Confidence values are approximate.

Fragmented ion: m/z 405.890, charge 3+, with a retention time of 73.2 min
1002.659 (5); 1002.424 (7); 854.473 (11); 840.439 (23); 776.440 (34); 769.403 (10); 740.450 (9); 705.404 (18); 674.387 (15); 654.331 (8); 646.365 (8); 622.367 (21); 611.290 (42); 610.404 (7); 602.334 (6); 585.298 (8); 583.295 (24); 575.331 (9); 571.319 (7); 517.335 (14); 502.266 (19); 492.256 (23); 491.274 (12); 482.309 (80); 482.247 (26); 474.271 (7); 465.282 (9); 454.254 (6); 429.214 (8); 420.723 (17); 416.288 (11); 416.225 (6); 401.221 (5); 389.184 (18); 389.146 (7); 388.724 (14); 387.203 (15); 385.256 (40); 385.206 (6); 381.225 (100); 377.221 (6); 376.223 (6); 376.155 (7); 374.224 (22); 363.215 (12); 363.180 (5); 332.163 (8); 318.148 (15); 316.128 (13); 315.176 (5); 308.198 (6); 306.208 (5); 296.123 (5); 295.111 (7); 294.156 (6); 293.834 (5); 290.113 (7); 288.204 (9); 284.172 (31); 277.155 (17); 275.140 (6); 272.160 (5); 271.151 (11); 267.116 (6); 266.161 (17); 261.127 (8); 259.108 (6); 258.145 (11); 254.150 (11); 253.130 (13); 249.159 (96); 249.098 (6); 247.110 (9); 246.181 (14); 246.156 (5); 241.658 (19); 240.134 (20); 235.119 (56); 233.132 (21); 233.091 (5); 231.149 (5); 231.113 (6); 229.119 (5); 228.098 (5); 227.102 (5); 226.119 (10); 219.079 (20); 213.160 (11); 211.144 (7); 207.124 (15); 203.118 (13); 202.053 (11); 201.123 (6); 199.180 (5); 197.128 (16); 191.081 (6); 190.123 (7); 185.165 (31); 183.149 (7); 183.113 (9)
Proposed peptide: YIVAM[Oxidation]IQPHK
Assignment confidence: almost certain
Bond coverage: 6 of 9
Source protein: P-II family protein (CT0985, Q8KDR0)
Protein's organism: Chlorobaculum tepidum
Measured neutral mass: 1214.648 Da
Order not fixed by the main ion series: Y1-I2, I6-Q7, H9-K10
Labelled peaks: y3 = 381.225, a2 = 249.159, y7-CH4SO = 776.440, y2 = 284.172, y4-NH3 = 492.256, y7 = 840.439, y5 = 622.367, y6-CH4SO = 705.404, internal-M[Oxidation]IQ = 389.184, y7²⁺ = 420.723, y2-H2O = 266.161, b2 = 277.155, internal-VAM[Oxidation] = 318.148, y7-CH4SO²⁺ = 388.724, y4-H2O = 491.274, y3-H2O = 363.215, y6 = 769.403, internal-AM[Oxidation]I = 332.163, y6²⁺ = 385.206, b3 = 376.223, internal-QPH = 363.180
Looks chimeric with: VM[Oxidation]LDEKPPIR (3+), giving b2 = 247.110, y2 = 288.204, y3 = 385.256, y4 = 482.309, y5 = 610.404, y7 = 854.473

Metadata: Taxon: Chlorobaculum tepidum TLS. Sample conditions: material: whole cell lysate; time: 40 hours post incubation. Proteins were digested with trypsin. Fragmentation used: HCD.